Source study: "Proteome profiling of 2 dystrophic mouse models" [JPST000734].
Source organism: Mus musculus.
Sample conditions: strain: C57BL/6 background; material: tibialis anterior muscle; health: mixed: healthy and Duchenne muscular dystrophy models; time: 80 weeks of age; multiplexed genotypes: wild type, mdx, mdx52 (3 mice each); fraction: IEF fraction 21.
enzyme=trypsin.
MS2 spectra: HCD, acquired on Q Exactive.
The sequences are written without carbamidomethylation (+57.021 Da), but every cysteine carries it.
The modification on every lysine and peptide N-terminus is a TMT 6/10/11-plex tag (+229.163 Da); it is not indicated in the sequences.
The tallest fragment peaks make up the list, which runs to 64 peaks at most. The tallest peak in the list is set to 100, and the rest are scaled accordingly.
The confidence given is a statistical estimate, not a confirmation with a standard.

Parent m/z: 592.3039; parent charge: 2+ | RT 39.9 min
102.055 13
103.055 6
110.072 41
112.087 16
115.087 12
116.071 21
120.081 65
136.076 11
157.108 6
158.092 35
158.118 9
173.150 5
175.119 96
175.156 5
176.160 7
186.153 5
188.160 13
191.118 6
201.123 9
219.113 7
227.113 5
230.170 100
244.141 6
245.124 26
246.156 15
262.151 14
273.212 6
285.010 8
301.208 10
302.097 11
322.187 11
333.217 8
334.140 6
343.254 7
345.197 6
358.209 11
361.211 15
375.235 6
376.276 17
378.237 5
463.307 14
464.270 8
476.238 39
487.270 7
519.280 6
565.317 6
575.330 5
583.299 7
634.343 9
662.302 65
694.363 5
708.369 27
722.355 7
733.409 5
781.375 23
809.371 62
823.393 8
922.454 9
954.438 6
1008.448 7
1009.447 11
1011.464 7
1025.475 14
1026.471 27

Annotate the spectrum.
Imm-R-NH3	112.087
Imm-F	120.081
y1-H2O+	157.108
y1-NH3+	158.092
y1+	175.119
int(AF-CO)	191.118
int(IS)	201.123
int(AF)	219.113
intact tag	230.170
y2-H2O+	244.141
y2-NH3+	245.124
y2+	262.151
int(DDA)	302.097
a1+	333.217
int(DAF)	334.140
y3-NH3+	358.209
b1+	361.211
y3+	375.235
b2+	476.238
y5-H2O+	575.330
precursor-H2O++	583.299
b4+	662.302
y6+	708.369
a5+	781.375
b5+	809.371
y7+	823.393
b6+	922.454

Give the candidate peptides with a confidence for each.
1. MDDAFISR 0.99

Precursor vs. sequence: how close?
The m/z should be 592.3026 in theory, so the error is +2.2 ppm.

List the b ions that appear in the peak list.
b1, b2, b4, b5 and b6.

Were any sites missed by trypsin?
No missed sites.